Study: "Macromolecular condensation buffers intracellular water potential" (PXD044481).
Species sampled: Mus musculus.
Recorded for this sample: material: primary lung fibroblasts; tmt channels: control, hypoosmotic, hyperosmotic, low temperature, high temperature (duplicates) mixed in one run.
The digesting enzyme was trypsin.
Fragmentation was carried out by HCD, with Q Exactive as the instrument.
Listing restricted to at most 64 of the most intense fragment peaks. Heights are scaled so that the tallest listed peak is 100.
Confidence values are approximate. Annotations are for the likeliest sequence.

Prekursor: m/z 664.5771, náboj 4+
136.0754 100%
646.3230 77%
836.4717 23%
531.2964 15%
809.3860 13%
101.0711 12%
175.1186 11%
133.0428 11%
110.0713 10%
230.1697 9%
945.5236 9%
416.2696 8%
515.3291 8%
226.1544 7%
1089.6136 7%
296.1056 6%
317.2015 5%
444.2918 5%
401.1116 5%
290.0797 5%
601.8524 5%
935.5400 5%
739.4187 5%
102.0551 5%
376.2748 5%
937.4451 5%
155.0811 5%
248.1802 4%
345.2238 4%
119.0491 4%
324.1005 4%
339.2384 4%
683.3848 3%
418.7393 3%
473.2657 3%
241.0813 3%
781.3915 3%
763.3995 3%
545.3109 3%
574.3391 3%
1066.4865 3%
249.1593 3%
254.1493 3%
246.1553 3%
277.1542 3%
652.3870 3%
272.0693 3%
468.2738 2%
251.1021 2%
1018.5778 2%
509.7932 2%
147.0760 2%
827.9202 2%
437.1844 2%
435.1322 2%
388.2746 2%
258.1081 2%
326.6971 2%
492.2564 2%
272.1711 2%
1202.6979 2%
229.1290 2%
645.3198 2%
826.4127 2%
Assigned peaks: {"175.12": "y(1)", "246.16": "y(2)", "345.22": "y(3)", "444.29": "y(4)", "515.33": "y(5)", "652.39": "y(6)", "326.70": "y(6)++", "739.42": "y(7)", "836.47": "y(8)", "418.74": "y(8)++", "935.54": "y(9)", "468.27": "y(9)++", "317.20": "b(1)", "416.27": "b(2)", "531.30": "b(3)", "646.32": "b(4)", "809.39": "b(5)", "937.45": "b(6)", "1066.49": "b(7)", "229.13": "y(2)-NH3", "1018.58": "y(10)-CH4SO", "1089.61": "y(11)-CH4SO", "1202.70": "y(12)-CH4SO", "388.27": "a(2)", "781.39": "a(5)", "249.16": "YL-CO internal", "258.11": "QE internal", "272.07": "EC[Carbamidomethyl]-H2O internal", "277.15": "YL internal", "290.08": "EC[Carbamidomethyl] internal", "296.11": "C[Carbamidomethyl]Y-CO internal", "324.10": "C[Carbamidomethyl]Y internal", "437.18": "C[Carbamidomethyl]YL internal", "492.26": "PSHAV internal", "101.07": "immonium Q", "102.06": "immonium E", "110.07": "immonium H", "133.04": "immonium C(cam)", "136.08": "immonium Y", "230.17": "cleaved tag"}
Putative peptide: [TMT6plex]-SVDDYQEC[Carbamidomethyl]YLAM[Oxidation]VPSHAVVAR
Estimated confidence: good, 90%
Runners-up: none found
PTMs: a TMT 6/10/11-plex tag on the N-terminus, carbamidomethylation on C8 and oxidation on M12
Molecular formula: C112[13C]4H180N29[15N]O37S2
Monoisotopic mass: 2654.2672 Da
Precursor mass error: +4.6 ppm
Intensity explained: 82%
Backbone bonds with an ion: 16 of 20
Species: Bos taurus
Residues whose order the peaks leave open: C8-M12